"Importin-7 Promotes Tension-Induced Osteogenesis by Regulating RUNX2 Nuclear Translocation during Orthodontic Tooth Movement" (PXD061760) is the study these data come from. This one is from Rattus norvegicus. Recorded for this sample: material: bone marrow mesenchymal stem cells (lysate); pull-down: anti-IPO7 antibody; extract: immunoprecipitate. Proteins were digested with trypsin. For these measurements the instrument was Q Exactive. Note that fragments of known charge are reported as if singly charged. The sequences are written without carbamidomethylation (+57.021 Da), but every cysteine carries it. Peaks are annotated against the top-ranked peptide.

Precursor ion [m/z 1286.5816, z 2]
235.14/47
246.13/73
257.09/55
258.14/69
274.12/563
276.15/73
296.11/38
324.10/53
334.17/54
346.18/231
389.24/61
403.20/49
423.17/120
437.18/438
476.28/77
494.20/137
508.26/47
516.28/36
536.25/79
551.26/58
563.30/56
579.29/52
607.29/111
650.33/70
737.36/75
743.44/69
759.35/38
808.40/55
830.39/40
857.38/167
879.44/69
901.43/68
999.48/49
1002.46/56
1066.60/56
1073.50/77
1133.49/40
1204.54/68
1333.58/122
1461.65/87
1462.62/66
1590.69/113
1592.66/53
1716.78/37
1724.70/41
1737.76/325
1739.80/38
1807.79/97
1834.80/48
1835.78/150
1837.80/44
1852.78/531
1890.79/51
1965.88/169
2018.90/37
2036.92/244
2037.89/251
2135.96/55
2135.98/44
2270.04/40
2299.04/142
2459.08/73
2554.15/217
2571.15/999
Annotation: none
Proposed peptides: no confident match
Neutral mass: 2571.149 Da